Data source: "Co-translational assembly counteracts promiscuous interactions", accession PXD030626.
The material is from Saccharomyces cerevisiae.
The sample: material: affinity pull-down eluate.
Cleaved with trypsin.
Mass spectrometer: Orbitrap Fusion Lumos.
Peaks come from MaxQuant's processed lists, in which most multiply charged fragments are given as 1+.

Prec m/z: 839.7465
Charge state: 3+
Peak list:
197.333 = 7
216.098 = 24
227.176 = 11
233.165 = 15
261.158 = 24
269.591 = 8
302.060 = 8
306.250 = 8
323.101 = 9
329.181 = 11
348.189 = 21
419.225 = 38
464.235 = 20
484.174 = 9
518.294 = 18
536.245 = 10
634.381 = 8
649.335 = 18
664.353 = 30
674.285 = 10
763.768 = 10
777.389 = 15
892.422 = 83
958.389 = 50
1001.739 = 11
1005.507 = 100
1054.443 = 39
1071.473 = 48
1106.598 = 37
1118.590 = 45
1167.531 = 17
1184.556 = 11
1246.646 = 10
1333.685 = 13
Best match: SGQNNNIDDILSQLLDQMVASGGK [0.99]
PTMs: none | Formula: C103H173N31O40S | Precursor error: -0.0 ppm | Intensity explained: 75% | Backbone bonds with an ion: 13 of 23 | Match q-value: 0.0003 | Species: Saccharomyces cerevisiae
Peak identities:
261.158 → y3+
348.189 → y4+
419.225 → y5+
518.294 → y6+
649.335 → y7+
777.389 → y8+
892.422 → y9+
1005.507 → y10+
1118.590 → y11+
1246.646 → y12+
1333.685 → y13+
958.389 → b9+
1071.473 → b10+
1184.556 → b11+
1054.443 → b10-NH3+
1167.531 → b11-NH3+
216.098 → int. SQ
227.176 → int. IL
329.181 → int. LSQ